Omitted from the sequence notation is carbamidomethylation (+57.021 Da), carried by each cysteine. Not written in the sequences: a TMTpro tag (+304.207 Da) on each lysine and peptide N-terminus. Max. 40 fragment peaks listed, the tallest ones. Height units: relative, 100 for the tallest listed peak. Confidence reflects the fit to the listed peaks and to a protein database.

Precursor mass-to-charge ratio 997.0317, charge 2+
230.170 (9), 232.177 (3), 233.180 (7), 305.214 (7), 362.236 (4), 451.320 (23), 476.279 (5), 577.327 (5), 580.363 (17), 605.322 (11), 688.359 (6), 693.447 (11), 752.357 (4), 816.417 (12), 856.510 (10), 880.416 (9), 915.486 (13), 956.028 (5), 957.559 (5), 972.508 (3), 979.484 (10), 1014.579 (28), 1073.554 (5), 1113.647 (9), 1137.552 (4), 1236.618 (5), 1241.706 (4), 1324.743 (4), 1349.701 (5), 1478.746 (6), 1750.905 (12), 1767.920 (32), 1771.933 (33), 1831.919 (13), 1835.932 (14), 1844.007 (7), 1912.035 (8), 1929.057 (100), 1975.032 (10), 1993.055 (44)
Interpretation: GNEM[+15.9949]QVGTYIEK
ID confidence: 99%
Intensity explained: 52%
Bonds covered: 11 of 11
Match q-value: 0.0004
Observed mass: 1992.049 Da
Ions assigned: y1 +K at 451.320, y2 +E at 580.363, y3 +I at 693.447, y4 +Y at 856.510, y5 +T at 957.559, y6 +G at 1014.579, y7 +V at 1113.647, y8 +Q at 1241.706, y11^2+ +NEM[+15.9949] at 816.417, b1 +G at 362.236, b2 +N at 476.279, b3 +E at 605.322, b4 +M[+15.9949] at 752.357, b5 +Q at 880.416, b6 +V at 979.484, b8 +GT at 1137.552, y9-CH4SO at 1324.743, b4-CH4SO at 688.359, b6-CH4SO at 915.486, b7-CH4SO at 972.508, b8-CH4SO at 1073.554, b9-CH4SO at 1236.618, b10-CH4SO at 1349.701, b11-CH4SO at 1478.746, a3 at 577.327, precursor at 1993.055, cleaved tag at 305.214

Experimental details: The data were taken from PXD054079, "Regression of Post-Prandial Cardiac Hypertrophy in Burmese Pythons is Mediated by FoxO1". The origin of the sample is Python bivittatus. Experimental condition: material: heart ventricle tissue; mixed: pooled feeding timepoints (TMT multiplex). Enzymatic digestion was performed using trypsin. Instrument | Q Exactive HF-X. Processing: isotope clusters collapsed and converted to charge 1; other peaks left as measured.